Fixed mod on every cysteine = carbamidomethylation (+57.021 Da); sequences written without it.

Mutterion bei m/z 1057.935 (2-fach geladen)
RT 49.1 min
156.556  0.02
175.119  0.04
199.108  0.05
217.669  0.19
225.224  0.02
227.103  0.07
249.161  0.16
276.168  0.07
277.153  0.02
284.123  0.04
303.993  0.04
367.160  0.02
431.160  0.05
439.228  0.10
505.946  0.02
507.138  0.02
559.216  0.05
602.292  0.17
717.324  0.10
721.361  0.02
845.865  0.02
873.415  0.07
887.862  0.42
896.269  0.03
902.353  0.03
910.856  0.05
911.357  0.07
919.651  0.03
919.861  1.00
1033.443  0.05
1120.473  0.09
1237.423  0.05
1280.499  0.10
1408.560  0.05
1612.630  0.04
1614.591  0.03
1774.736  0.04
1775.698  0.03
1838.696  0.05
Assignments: y1 = 175.119, y2 = 276.168, y3 = 439.228, y4 = 602.292, y5 = 717.324, y7 = 873.415, y8 = 1033.443, y9 = 1120.473, y10 = 1280.499, y11 = 1408.560, y13 = 1612.630, y15 = 1838.696, y15(2+) = 919.861, b2 = 277.153, y15-CH4SO(2+) = 887.862, y15-H2O(2+) = 910.856, y15-NH3(2+) = 911.357, b15-CH4SO = 1775.698, a2 = 249.161, internal-PE-CO = 199.108, internal-PE = 227.103, internal-PEG = 284.123, internal-PEGM(ox) = 431.160, internal-PEGM(ox)Q = 559.216
Possible sequences:
1. YIPEGM(ox)QCSCGVDYYTR | 99%
Modifications: oxidation on M6
Formula: C89H131N23O31S3
Backbone bonds with an ion: 12 of 16
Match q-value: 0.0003
Organism: Danio rerio
Residues whose order the peaks leave open: Y1-I2, P3-E4, G5-M6, G11-V12

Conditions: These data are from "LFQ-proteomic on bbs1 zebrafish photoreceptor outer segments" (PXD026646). The sample was obtained from Danio rerio. Study of the role of Bbs1/BBSome in zebrafish photoreceptor outer segment protein composition. Outer segments were mechanically isolated and sucrose-gradient enriched from adult (5 month) zygotic bbs1 mutants and wild-type sibling controls (4 pooled samples each) and analysed by label-free quantitative proteomics. Digested with trypsin. Spectra were acquired by HCD fragmentation; the instrument was Q Exactive HF.